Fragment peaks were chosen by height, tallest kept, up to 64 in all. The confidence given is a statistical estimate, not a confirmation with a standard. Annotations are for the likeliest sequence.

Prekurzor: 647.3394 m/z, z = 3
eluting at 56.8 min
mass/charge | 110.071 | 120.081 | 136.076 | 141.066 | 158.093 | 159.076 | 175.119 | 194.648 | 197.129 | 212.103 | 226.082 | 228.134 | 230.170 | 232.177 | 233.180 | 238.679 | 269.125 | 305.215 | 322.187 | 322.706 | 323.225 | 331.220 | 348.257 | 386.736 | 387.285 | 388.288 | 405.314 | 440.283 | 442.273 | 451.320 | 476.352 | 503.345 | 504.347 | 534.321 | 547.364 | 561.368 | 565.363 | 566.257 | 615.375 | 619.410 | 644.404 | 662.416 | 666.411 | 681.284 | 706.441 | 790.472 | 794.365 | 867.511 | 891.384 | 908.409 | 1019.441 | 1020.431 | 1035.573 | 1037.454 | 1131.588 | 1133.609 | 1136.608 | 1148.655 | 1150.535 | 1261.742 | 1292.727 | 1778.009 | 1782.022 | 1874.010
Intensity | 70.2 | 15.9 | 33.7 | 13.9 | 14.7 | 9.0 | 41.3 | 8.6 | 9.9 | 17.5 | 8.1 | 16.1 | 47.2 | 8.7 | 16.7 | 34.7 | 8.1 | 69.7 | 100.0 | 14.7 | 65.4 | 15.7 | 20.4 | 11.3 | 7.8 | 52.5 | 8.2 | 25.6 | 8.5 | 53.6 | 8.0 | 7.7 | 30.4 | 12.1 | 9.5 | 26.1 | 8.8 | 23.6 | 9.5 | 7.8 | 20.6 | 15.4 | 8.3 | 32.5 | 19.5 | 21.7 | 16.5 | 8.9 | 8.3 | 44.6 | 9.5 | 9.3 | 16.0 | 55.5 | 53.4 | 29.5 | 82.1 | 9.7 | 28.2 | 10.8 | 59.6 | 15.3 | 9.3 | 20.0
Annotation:
m/z 175.119: y1+ +R
m/z 322.187: y2+ +F
m/z 566.257: y4+ +ED
m/z 681.284: y5+ +D
m/z 794.365: y6+ +I
m/z 908.409: y7+ +N
m/z 1037.454: y8+ +E
m/z 1150.535: y9+ +I
m/z 504.347: b2+ +K(+304.21)A
m/z 561.368: b3+ +G
m/z 662.416: b4+ +T
m/z 790.472: b5+ +Q
m/z 158.093: y1-NH3+
m/z 891.384: y7-NH3+
m/z 1019.441: y8-H2O+
m/z 1020.431: y8-NH3+
m/z 644.404: b4-H2O+
m/z 322.706: b4-H2O++
m/z 386.736: b5-H2O++
m/z 405.314: a1+
m/z 476.352: a2+
m/z 120.081: imm(F)
m/z 305.215: cleaved tag
Potential peptides:
  K(+304.21)AGTQIENIDEDFR: 85%
  (+304.21)-KAGTQIENIDEDFR: 10%
Same sequence; the site is what is uncertain.
Mods: a TMTpro tag on K1
Calculated mass: 1938.9972 Da
Error: -0.4 ppm
Share of listed intensity explained: 40%
Bonds covered: 11 of 13
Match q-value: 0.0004
Measured neutral mass: 1938.996 Da

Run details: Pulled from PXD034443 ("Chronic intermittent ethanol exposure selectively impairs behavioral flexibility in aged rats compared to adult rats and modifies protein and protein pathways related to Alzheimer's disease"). The sample was sourced from Rattus norvegicus. Recorded for this sample: material: hippocampus; time: young adult (8 weeks old at start); tmt mix: ethanol gavage and water gavage rats; fraction: 8. The proteins underwent trypsin digestion. Note that the instrument was Q Exactive HF.